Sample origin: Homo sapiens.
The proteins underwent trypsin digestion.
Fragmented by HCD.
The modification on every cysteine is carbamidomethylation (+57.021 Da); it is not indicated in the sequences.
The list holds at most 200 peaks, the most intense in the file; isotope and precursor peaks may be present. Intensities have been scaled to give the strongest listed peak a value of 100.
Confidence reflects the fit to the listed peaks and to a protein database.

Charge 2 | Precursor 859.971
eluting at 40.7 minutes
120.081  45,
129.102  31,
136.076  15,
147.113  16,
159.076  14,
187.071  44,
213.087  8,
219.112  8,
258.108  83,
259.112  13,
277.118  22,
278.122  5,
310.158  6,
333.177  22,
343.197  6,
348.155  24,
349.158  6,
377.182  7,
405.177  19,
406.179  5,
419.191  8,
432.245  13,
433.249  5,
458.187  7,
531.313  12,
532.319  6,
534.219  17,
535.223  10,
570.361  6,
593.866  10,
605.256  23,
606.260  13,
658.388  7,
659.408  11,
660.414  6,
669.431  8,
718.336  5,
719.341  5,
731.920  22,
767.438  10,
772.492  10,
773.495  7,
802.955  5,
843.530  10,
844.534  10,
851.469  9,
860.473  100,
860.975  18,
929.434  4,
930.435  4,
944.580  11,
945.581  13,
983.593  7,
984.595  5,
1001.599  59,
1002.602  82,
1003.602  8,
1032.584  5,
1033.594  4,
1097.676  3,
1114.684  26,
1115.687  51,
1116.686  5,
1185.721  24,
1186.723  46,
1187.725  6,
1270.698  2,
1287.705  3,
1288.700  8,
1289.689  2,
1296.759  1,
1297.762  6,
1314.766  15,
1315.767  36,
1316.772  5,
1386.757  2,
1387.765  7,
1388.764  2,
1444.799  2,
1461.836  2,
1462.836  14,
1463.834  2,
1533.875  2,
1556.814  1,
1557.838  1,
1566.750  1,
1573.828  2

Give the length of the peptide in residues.
A total of 17 residues.

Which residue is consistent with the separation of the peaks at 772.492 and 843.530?
The step is 71.038; alanine (A) has residue mass 71.037 and matches it.

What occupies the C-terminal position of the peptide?
Lysine, written K.

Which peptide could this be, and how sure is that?
DAAFEALGTALKVVGEK 99%

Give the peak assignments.
120.081 imm. F; 129.102 y(1)-H2O+; 147.113 y(1)+; 159.076 a(2)+; 187.071 b(2)+; 219.112 int(AF); 258.108 b(3)+; 259.112 b(3)+ iso1; 277.118 int(FE); 278.122 int(FE) iso1; 333.177 y(3)+; 343.197 int(ALGT); 348.155 int(AFE); 349.158 int(AFE) iso1; 377.182 a(4)+; 405.177 b(4)+; 406.179 b(4)+ iso1; 419.191 int(AAFE); 432.245 y(4)+; 433.249 y(4)+ iso1; 531.313 y(5)+; 532.319 y(5)+ iso1; 534.219 b(5)+; 535.223 b(5)+ iso1; 605.256 b(6)+; 606.260 b(6)+ iso1; 659.408 y(6)+; 660.414 y(6)+ iso1; 718.336 b(7)+; 719.341 b(7)+ iso1; 772.492 y(7)+; 773.495 y(7)+ iso1; 843.530 y(8)+; 844.534 y(8)+ iso1; 929.434 b(10)-H2O+; 930.435 b(10)-H2O+ iso1; 944.580 y(9)+; 945.581 y(9)+ iso1; 983.593 y(10)-H2O+; 984.595 y(10)-H2O+ iso1; 1001.599 y(10)+; 1114.684 y(11)+; 1185.721 y(12)+; 1287.705 b(13)+; 1296.759 y(13)-H2O+; 1314.766 y(13)+; 1386.757 b(14)+; 1444.799 y(14)-NH3+; 1461.836 y(14)+